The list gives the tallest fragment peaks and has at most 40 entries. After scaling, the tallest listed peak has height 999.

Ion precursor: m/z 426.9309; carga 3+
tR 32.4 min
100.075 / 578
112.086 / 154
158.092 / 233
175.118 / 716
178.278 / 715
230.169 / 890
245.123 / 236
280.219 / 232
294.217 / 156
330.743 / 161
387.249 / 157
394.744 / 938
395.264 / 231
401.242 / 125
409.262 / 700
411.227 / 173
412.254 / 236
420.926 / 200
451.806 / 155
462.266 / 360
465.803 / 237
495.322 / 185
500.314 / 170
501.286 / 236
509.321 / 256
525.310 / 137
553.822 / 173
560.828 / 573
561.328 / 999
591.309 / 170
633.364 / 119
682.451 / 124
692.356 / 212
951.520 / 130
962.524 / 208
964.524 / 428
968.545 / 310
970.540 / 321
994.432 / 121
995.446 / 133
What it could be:
* [+229.1629]-K[+229.1629]TELSSR: 99%
Molecular formula: C49[13C]8H101N13[15N]2O17
Monoisotopic mass: 1277.7709 Da
Share of listed intensity explained: 37%
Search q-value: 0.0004
Precursor neutral mass: 1277.771 Da
Termini: one end was not made by the enzyme
Order not fixed by the main ion series: none
What each peak is:
* 175.118 = y1 +R
* 462.266 = y4 +LSS
* 591.309 = y5 +E
* 692.356 = y6 +T
* 294.217 = b1(2+) +[+229.1629]-K[+229.1629]
* 409.262 = b3(2+) +TE
* 465.803 = b4(2+) +L
* 509.321 = b5(2+) +S
* 158.092 = y1-17
* 245.123 = y2-17
* 500.314 = b5-18(2+)
* 420.926 = parent-18(3+)
* 112.086 = imm(R-17)
* 230.169 = cleaved tag

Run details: Organisms in this study: Canis lupus familiaris and Angiostrongylus vasorum. Sample details: material: serum; health: healthy; tmt channels: Angiostrongylus vasorum ESP-treated and PBS control, 5 dogs each; extract: post-polymer N-terminal peptides (TAILS). Protein digestion was performed with trypsin. The peptide ions were fragmented by HCD; the mass spectrometer was Orbitrap Fusion Lumos.